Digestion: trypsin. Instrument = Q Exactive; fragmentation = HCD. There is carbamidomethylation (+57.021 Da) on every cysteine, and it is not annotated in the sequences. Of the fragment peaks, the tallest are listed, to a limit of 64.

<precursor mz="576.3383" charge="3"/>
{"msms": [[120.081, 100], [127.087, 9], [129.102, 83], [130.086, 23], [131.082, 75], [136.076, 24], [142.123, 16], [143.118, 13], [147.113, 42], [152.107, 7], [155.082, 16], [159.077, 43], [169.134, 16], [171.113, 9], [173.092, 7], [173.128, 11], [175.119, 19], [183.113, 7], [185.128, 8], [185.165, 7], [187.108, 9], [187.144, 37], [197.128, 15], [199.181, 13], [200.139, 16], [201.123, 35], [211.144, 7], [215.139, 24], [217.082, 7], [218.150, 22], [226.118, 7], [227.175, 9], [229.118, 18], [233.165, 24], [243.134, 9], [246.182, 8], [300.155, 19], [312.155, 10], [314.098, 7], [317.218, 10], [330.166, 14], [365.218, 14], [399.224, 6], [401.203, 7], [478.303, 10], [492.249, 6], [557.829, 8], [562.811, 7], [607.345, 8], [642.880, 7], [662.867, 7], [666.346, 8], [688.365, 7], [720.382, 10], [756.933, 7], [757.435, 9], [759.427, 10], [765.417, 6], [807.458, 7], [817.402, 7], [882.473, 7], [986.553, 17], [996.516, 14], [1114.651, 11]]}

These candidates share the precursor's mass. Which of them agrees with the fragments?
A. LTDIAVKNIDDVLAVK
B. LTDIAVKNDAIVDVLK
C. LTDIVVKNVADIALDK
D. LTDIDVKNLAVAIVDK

Best fit: A
Matched b and y ions by option: 12 for A, 9 for B, 6 for C and 6 for D.

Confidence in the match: 99%
Explained peaks: y1-H2O+ at 129.102, y1+ at 147.113, a2+ at 187.144, b2+ at 215.139, y1-NH3+ at 130.086, int DIA at 300.155, y9+ at 986.553, b2-H2O+ at 197.128, b3+ at 330.166, y10+ at 1114.651, y3+ at 317.218, y7+ at 759.427, b3-H2O+ at 312.155, y14++ M+1 at 757.435, y10++ at 557.829, y2+ at 246.182, y12++ at 642.880, y14++ at 756.933, int TDIA at 401.203, y15++ at 807.458, int DIAV at 399.224